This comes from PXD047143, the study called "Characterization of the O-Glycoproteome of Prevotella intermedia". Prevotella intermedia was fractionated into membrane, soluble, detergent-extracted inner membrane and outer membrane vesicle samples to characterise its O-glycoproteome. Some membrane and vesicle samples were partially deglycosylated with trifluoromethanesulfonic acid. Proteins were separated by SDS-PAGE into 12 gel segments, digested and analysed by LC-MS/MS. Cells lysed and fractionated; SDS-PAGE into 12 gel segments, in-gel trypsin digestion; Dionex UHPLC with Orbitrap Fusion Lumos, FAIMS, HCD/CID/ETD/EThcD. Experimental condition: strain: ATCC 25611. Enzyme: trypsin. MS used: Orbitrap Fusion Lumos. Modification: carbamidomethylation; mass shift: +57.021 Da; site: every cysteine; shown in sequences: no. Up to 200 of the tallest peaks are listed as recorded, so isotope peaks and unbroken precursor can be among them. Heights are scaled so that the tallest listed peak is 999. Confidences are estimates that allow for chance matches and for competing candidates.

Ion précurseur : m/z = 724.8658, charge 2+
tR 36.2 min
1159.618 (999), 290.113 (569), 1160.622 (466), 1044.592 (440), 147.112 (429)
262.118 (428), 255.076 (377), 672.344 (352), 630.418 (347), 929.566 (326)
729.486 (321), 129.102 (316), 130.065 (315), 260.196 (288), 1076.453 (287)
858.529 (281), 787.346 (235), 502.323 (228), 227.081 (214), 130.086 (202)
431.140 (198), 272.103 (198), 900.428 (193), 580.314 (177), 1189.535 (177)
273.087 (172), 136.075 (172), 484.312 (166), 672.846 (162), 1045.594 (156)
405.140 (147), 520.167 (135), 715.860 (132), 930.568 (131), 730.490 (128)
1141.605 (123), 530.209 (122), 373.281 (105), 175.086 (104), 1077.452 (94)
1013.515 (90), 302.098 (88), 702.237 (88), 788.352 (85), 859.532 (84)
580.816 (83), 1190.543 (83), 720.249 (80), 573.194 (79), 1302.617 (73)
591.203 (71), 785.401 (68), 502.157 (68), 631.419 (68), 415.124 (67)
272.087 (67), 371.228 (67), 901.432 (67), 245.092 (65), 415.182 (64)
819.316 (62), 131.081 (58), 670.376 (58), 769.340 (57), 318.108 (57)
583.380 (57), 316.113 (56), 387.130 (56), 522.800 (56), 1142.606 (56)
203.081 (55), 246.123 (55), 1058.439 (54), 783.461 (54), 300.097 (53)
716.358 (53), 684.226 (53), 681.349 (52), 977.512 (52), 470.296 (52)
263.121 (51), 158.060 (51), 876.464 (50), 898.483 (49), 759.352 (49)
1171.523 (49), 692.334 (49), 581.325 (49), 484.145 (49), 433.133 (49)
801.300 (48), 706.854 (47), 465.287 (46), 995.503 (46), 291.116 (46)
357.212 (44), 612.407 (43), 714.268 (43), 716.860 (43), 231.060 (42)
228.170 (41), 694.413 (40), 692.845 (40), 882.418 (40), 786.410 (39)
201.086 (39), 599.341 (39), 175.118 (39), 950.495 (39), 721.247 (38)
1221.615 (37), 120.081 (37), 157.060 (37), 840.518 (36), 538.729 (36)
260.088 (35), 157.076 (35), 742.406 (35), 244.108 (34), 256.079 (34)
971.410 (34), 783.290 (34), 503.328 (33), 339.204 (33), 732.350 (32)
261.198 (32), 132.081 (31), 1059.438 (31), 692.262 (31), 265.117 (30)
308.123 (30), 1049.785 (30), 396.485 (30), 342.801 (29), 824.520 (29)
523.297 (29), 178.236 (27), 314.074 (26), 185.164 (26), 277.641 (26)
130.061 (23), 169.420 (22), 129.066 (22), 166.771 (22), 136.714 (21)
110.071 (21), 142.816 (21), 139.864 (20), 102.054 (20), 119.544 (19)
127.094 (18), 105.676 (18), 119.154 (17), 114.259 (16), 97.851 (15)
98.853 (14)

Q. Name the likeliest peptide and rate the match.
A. SW[Oxidation]DDAEVKEILK
Reliability: 0.90

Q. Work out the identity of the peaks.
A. 102.054 is imm E; 129.102 is y1-H2O; 130.086 is y1-NH3; 147.112 is y1; 201.086 is internal-AE; 228.170 is internal-VK; 231.060 is internal-DD; 260.196 is y2; 261.198 is y2 M+1; 262.118 is a2; 263.121 is a2 M+1; 272.103 is b2-H2O; 290.113 is b2; 291.116 is b2 M+1; 302.098 is internal-DDA; 316.113 is internal-DAE; 318.108 is internal-W[Oxidation]D; 339.204 is internal-EVK-H2O; 357.212 is internal-EVK; 371.228 is internal-KEI; 373.281 is y3; 387.130 is b3-H2O; 405.140 is b3; 415.182 is internal-DAEV; 431.140 is internal-DDAE; 433.133 is internal-W[Oxidation]DD; 465.287 is y8++; 470.296 is internal-VKEI; 484.312 is y4-H2O; 502.157 is b4-H2O; 502.323 is y4; 503.328 is y4 M+1; 520.167 is b4; 522.800 is y9++; 523.297 is y9++ M+1; 538.729 is b9++; 573.194 is b5-H2O; 580.314 is y10++; 580.816 is y10++ M+1; 591.203 is b5; 612.407 is y5-H2O; 630.418 is y5; 631.419 is y5 M+1; 672.344 is y11-H2O++; 672.846 is y11-H2O++ M+1; 681.349 is y11++; 702.237 is b6-H2O; 715.860 is precursor-H2O++; 716.358 is precursor-H2O++ M+1; 716.860 is precursor-H2O++ M+2; 720.249 is b6; 721.247 is b6 M+1; 729.486 is y6; 730.490 is y6 M+1; 801.300 is b7-H2O; 819.316 is b7; 840.518 is y7-H2O; 858.529 is y7; 859.532 is y7 M+1; 929.566 is y8; 930.568 is y8 M+1; 1044.592 is y9; 1045.594 is y9 M+1; 1058.439 is b9-H2O; 1059.438 is b9-H2O M+1; 1076.453 is b9; 1077.452 is b9 M+1; 1141.605 is y10-H2O; 1142.606 is y10-H2O M+1; 1159.618 is y10; 1160.622 is y10 M+1; 1171.523 is b10-H2O; 1189.535 is b10; 1190.543 is b10 M+1; 1302.617 is b11

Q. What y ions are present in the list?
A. y1, y2, y3, y4, y5, y6, y7, y8, y9, y10 and y11.

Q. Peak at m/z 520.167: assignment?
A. That peak, m/z 520.167, is b4: the first 4 residues (SWDD), charge 1+.

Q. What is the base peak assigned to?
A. That peak, m/z 1159.618, is y10: the last 10 residues (DDAEVKEILK), charge 1+.